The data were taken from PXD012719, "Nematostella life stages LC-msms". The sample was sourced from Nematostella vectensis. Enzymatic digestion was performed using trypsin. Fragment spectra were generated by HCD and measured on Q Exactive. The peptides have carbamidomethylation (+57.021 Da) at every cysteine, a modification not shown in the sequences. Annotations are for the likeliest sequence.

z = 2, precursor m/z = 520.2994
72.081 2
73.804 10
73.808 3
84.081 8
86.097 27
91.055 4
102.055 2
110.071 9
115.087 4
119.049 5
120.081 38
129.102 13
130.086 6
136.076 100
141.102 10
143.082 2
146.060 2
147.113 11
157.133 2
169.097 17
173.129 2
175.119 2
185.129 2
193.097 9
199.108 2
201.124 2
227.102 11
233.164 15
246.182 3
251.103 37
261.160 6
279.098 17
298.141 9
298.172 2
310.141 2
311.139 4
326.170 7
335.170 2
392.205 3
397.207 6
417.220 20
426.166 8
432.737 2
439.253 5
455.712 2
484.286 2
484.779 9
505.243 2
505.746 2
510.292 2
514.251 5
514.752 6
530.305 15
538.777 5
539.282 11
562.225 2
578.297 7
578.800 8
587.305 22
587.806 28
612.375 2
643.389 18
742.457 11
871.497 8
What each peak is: y1 +R (175.119) | y4 +GGQ (417.220) | y5 +L (530.305) | y6 +L (643.389) | y7 +V (742.457) | y8 +E (871.497) | y9++ +P (484.779) | b2 +AP (169.097) | b3 +E (298.141) | b4 +V (397.207) | b5 +L (510.292) | a2 (141.102) | internal PEV (326.170) | internal PEVL (439.253) | imm(V) (72.081) | imm(L/I) (86.097) | imm(E) (102.055)
Proposed peptide: APEVLLGGQR (prob. 0.99)
Modifications: none | Monoisotopic mass: 1038.5822 Da | Matched intensity: 28% | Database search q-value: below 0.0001 | From protein: Protein kinase domain-containing protein (NEMVEDRAFT_v1g228964, A7RXS1) | Species: Nematostella vectensis | Observed mass: 1038.584 Da | Stretches of unproven order: G7-Q9